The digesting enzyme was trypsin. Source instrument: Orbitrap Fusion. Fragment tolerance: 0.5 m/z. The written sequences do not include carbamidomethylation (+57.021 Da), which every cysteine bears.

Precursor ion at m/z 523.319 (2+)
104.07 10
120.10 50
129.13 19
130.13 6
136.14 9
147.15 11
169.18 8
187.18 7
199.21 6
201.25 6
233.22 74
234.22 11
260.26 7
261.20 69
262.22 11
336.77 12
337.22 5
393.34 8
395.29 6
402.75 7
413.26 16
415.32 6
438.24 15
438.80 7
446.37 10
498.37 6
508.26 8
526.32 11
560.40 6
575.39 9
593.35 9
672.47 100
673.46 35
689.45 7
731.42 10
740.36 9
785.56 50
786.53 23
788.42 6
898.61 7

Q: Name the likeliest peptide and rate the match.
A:
1. FLLPESVIK, 0.99

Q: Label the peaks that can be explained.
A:
| m/z | ion |
|---|---|
| 147.15 | y1 +K |
| 260.26 | y2 +I |
| 446.37 | y4 +SV |
| 575.39 | y5 +E |
| 672.47 | y6 +P |
| 336.77 | y6^2 |
| 785.56 | y7 +L |
| 393.34 | y7^2 |
| 898.61 | y8 +L |
| 261.20 | b2 +FL |
| 786.53 | b7 |
| 129.13 | y1-18 |
| 233.22 | a2 |
| 673.46 | y6 13C |